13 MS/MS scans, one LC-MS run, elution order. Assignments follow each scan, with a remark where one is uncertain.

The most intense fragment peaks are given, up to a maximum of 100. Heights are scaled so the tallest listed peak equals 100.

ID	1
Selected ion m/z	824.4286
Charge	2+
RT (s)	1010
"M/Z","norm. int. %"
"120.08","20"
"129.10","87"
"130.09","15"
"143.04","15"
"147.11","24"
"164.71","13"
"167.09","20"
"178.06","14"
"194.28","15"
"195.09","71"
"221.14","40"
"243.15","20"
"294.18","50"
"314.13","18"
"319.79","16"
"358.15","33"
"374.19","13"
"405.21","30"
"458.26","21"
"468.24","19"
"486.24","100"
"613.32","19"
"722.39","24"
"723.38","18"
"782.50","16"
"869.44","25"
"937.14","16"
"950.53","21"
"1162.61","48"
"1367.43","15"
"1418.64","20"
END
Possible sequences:
- KYGHPDTLNKAEFK | 90%
Monoisotopic mass: 1646.8417 Da
Mass error: +0.6 ppm
Residues whose order the peaks leave open: K1-H4, P5-D6, T7-A11
Fragment assignments: y1 at 147.11 | y2 at 294.18 | y8 at 950.53 | y10 at 1162.61 | b4 at 486.24 | b11^2 at 613.32 | y1-H2O at 129.10 | y1-NH3 at 130.09 | y3-H2O at 405.21 | b4-H2O at 468.24 | internal PDT at 314.13 | internal YGH at 358.15 | imm. F at 120.08

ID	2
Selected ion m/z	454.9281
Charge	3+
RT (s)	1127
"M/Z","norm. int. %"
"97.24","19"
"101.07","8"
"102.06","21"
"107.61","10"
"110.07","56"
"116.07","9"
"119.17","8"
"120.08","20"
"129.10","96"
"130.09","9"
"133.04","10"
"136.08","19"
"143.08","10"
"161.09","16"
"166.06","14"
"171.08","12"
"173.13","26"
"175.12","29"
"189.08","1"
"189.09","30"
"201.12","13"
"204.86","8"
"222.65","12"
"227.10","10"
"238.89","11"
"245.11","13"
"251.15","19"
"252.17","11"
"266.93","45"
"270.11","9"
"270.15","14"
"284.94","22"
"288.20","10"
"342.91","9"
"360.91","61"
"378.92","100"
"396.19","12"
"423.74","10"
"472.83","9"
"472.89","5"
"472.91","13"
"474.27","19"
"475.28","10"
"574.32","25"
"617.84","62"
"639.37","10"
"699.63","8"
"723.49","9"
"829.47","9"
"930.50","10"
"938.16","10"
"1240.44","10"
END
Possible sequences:
- KSTVTSTVDRLR | 99%
Monoisotopic mass: 1361.7627 Da
Mass error: -0.2 ppm
Residues whose order the peaks leave open: T3-V4, S6-D9
Fragment assignments: y1 at 175.12 | y2 at 288.20 | y3^2 at 222.65 | y7^2 at 423.74 | y8^2 at 474.27 | y10^2 at 574.32 | y11^2 at 617.84 | y8-NH3 at 930.50

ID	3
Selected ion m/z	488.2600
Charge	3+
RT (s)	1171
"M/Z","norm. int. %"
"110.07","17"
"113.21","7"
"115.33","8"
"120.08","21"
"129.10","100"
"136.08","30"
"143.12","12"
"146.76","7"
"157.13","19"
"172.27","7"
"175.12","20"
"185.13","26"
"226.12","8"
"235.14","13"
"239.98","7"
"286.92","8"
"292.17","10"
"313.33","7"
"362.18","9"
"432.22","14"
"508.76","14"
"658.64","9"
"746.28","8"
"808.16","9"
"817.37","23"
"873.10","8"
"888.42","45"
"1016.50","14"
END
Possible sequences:
- LAVYKAGAQEGAER | 90%
Monoisotopic mass: 1461.7576 Da
Mass error: +0.4 ppm
Residues whose order the peaks leave open: L1-A2, V3-Y4, G7-E10, G11-E13
Fragment assignments: y1 at 175.12 | y4 at 432.22 | y8 at 817.37 | y9 at 888.42 | y10 at 1016.50 | y10^2 at 508.76 | b2 at 185.13 | a2 at 157.13 | internal YK at 292.17 | imm. Y at 136.08

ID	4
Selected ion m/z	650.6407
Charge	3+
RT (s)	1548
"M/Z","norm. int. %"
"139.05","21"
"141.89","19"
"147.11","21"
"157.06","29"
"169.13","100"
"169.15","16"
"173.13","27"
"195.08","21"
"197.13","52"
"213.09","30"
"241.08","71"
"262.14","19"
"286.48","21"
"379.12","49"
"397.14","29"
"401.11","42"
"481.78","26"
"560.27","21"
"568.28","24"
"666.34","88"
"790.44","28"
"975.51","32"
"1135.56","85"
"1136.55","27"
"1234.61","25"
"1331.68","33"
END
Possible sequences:
- EEC(+57.02)SIPVC(+57.02)GQEGRTTVK | 90%
Monoisotopic mass: 1948.8983 Da
Mass error: +1.0 ppm
Residues whose order the peaks leave open: E1-I5, G9-Q10, E11-V16
Fragment assignments: y1 at 147.11 | y7 at 790.44 | y9 at 975.51 | y10 at 1135.56 | y10^2 at 568.28 | y11 at 1234.61 | y12 at 1331.68 | y12^2 at 666.34 | b2-H2O at 241.08 | b3-H2O at 401.11 | internal PV-CO at 169.13 | internal PV at 197.13

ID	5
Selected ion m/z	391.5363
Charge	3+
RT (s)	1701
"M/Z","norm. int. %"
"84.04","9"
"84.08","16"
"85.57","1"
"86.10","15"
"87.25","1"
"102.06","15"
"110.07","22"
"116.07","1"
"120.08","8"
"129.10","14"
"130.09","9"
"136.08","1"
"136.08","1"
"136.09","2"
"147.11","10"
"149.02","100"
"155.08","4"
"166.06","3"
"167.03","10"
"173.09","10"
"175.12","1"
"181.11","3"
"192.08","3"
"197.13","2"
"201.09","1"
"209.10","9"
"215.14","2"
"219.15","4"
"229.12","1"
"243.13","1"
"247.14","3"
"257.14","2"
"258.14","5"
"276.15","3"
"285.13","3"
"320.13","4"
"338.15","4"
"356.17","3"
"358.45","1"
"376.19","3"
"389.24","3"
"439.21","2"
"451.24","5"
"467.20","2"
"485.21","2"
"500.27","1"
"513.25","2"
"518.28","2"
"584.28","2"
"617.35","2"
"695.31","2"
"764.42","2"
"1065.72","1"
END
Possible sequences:
- AEAHFVELEK | 99%
Monoisotopic mass: 1171.5873 Da
Mass error: -0.2 ppm
Residues whose order the peaks leave open: A1-E2
Fragment assignments: y1 at 147.11 | y2 at 276.15 | y3 at 389.24 | y4 at 518.28 | y5 at 617.35 | y6 at 764.42 | y7^2 at 451.24 | b2 at 201.09 | y1-H2O at 129.10 | y1-NH3 at 130.09 | y2-H2O at 258.14 | y4-H2O at 500.27 | a2 at 173.09 | internal EAH-H2O at 320.13 | internal EAH at 338.15 | internal AHF at 356.17 | internal FVE at 376.19 | internal EAHF at 485.21 | internal HFVE at 513.25 | imm. E-H2O at 84.04 | imm. K-NH3 at 84.08 | imm. L/I at 86.10 | imm. E at 102.06 | imm. H at 110.07 | imm. F at 120.08

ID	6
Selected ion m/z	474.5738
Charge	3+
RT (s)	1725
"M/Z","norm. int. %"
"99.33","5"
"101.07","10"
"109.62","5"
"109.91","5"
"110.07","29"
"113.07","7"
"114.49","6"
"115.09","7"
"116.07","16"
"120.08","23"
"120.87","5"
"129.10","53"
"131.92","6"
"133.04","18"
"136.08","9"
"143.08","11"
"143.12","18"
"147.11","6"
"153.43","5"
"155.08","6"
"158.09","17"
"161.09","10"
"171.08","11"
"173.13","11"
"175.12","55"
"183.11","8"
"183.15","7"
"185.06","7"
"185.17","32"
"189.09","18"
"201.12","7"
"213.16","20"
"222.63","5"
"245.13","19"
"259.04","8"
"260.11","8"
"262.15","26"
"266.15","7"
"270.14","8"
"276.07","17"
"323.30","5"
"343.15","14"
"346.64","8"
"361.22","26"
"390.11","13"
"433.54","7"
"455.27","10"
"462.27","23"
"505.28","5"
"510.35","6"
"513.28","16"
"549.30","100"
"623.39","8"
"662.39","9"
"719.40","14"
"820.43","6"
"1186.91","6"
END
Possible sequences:
- IVC(+57.02)DNTGISTVSR | 99%
Monoisotopic mass: 1420.6980 Da
Mass error: +1.1 ppm
Residues whose order the peaks leave open: I1-V2, C3-T6
Fragment assignments: y1 at 175.12 | y2 at 262.15 | y3 at 361.22 | y4 at 462.27 | y5 at 549.30 | y6 at 662.39 | y7 at 719.40 | b2 at 213.16 | y1-NH3 at 158.09 | y2-NH3 at 245.13 | y4-H2O^2 at 222.63 | y5-H2O^2 at 266.15 | a2 at 185.17 | internal ST-CO at 161.09 | internal ST-H2O at 171.08 | internal IS-CO at 173.13 | internal IS-H2O at 183.11 | internal ST at 189.09 | internal IS at 201.12 | internal VC(+57.02) at 260.11 | internal C(+57.02)D at 276.07 | internal C(+57.02)DN at 390.11 | imm. C(cam) at 133.04

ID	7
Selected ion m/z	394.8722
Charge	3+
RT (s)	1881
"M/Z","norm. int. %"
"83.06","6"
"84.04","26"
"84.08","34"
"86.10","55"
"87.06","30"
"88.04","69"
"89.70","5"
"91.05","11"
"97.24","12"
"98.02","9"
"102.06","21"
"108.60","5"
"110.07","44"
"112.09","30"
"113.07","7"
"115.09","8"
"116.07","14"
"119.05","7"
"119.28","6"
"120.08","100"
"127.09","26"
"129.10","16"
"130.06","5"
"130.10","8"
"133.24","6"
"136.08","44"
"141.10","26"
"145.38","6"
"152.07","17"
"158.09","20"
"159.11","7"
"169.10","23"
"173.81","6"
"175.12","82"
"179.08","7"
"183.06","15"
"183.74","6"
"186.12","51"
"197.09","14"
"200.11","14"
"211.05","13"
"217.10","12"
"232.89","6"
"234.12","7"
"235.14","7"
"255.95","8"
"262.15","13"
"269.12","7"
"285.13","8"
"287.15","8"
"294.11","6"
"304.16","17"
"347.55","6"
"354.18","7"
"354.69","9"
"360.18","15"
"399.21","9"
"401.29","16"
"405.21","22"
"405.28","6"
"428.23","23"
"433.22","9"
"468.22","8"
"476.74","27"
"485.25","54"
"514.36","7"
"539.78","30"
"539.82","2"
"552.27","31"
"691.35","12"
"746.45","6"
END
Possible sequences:
- NVNFRFTER | 99%
Monoisotopic mass: 1181.5942 Da
Mass error: +0.5 ppm
Residues whose order the peaks leave open: N1-V2
Fragment assignments: y1 at 175.12 | y2 at 304.16 | y3 at 405.21 | y4 at 552.27 | y5^2 at 354.69 | y6^2 at 428.23 | y7^2 at 485.25 | y1-NH3 at 158.09 | y5-NH3 at 691.35 | y7-NH3^2 at 476.74 | b2-NH3 at 197.09 | a1 at 87.06 | a2 at 186.12 | imm. E-H2O at 84.04 | imm. E at 102.06 | imm. R-NH3 at 112.09 | imm. F at 120.08

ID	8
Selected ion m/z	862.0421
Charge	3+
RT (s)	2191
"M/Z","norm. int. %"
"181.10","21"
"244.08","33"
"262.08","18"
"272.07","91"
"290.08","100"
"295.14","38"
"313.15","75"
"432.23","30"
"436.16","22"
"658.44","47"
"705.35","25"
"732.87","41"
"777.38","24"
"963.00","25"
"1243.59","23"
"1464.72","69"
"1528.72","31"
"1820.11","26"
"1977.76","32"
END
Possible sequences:
- EC(+57.02)FC(+57.02)PTNFPTSM(+15.99)YC(+57.02)DNRKLK | 60%
Fragment assignments: y5 at 658.44 | y9 at 1243.59 | y12 at 1528.72 | b2 at 290.08 | y12-CH4SO at 1464.72 | b2-H2O at 272.07 | a2 at 262.08 | internal PTN-H2O at 295.14 | internal PTN at 313.15

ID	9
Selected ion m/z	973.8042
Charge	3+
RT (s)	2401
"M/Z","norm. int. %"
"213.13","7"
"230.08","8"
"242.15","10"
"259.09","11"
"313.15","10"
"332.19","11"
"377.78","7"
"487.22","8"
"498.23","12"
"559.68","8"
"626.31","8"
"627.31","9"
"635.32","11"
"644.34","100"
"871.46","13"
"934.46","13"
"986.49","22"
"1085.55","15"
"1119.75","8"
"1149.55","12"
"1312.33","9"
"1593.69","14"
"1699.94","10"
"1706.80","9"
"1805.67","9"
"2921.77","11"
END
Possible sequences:
- YDLSRPTTSQGEEELQVDNIPSQNAK | 90%
Monoisotopic mass: 2918.3894 Da
Mass error: +0.5 ppm
Residues whose order the peaks leave open: Y1-R5, P6-T8, S9-Q10, G11-E14, N19-I20, P21-Q23, N24-K26
Fragment assignments: y3 at 332.19 | y6 at 644.34 | y8 at 871.46 | y9 at 986.49 | y10 at 1085.55 | b5 at 635.32 | b8 at 934.46 | b10 at 1149.55 | b14 at 1593.69 | b15 at 1706.80 | y6-H2O at 626.31 | y6-NH3 at 627.31 | internal DN at 230.08 | internal LQ at 242.15 | internal EE at 259.09 | internal PSQ at 313.15 | internal PSQNA at 498.23

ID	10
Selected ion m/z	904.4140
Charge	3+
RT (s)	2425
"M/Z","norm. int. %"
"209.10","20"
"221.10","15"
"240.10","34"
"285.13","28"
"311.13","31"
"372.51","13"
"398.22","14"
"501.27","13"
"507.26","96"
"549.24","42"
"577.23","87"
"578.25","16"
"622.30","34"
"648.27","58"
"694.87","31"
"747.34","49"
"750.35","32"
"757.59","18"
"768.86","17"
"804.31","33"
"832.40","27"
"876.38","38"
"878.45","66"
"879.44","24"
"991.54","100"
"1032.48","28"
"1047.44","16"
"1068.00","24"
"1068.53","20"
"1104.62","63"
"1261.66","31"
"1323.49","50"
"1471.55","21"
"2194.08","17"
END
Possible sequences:
- (-17.03)-QQAEHAVEGDC(+57.02)DFHILKQDGQFR | 99%
Monoisotopic mass: 2710.2194 Da
Mass error: +0.3 ppm
Residues whose order the peaks leave open: Q1-Q2, E4-H5, G9-D10, C11-D12, F13-H14, G20-R23
Fragment assignments: y4 at 507.26 | y5 at 622.30 | y6 at 750.35 | y7 at 878.45 | y8 at 991.54 | y9 at 1104.62 | y11^2 at 694.87 | y13^2 at 832.40 | y17^2 at 1032.48 | y18^2 at 1068.00 | b2 at 240.10 | b3 at 311.13 | b5 at 577.23 | b6 at 648.27 | b7 at 747.34 | b8 at 876.38 | b12 at 1323.49 | b14^2 at 804.31 | a5 at 549.24 | internal HA at 209.10 | internal FH at 285.13 | internal FHI at 398.22

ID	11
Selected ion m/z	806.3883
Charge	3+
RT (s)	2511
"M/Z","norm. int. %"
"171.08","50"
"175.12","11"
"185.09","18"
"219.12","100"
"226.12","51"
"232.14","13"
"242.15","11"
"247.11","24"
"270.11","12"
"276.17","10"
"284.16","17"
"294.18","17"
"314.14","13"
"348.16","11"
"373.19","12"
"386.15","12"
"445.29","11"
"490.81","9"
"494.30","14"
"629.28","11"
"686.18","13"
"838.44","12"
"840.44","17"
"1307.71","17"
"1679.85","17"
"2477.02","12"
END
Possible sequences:
- M(+15.99)VTTEC(+57.02)PQFVQNKNTESLFK | 90%
Monoisotopic mass: 2416.1403 Da
Mass error: +1.2 ppm
Residues whose order the peaks leave open: M1-V2, T4-C6, P7-F9, V10-K13, N14-E16, S17-L18, F19-K20
Fragment assignments: y2 at 294.18 | y4 at 494.30 | y7 at 838.44 | y11 at 1307.71 | y14 at 1679.85 | y14^2 at 840.44 | b2 at 247.11 | b3 at 348.16 | b3-CH4SO at 284.16 | a2 at 219.12 | internal PQ at 226.12 | internal PQF at 373.19 | internal C(+57.02)PQ at 386.15

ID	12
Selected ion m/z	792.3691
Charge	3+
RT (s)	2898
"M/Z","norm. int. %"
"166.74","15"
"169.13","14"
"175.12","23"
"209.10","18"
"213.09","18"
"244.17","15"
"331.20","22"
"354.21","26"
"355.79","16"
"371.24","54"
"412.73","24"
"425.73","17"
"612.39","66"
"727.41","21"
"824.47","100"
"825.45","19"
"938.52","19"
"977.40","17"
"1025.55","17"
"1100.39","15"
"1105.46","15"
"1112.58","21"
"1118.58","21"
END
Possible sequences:
- AAFEWNEEGAGTSSNPDLQPVR | 90%
Monoisotopic mass: 2374.0826 Da
Mass error: +1.2 ppm
Residues whose order the peaks leave open: A1-E8, G9-A10, G11-T12, L18-Q19, P20-V21
Fragment assignments: y1 at 175.12 | y3 at 371.24 | y5 at 612.39 | y6 at 727.41 | y7 at 824.47 | y7^2 at 412.73 | y8 at 938.52 | y9 at 1025.55 | y10 at 1112.58 | b8 at 977.40 | b10 at 1105.46 | y3-NH3 at 354.21 | internal PD at 213.09

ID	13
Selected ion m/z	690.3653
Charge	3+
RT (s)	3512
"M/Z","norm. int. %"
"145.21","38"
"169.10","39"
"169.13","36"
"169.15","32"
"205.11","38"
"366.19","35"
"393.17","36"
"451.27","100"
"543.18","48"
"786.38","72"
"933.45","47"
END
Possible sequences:
- APVNKLAAAVSNFGYDLYR | 60%
Fragment assignments: y3 at 451.27 | y6 at 786.38 | y7 at 933.45 | b2 at 169.10

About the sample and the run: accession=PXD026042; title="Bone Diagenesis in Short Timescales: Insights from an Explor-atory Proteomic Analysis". In terms of species, the sample is from Rattus rattus. Exploratory bottom-up proteomics of rat limb bones to see how post-mortem conditions affect bone protein decay over short forensic timescales. Whole carcasses and excised fleshed limbs were exposed on a plastic surface, and defleshed bones were buried in soil. Samples were retrieved at intervals over 28 weeks, with 0-week controls. Enzyme: trypsin. The data come from Q Exactive HF.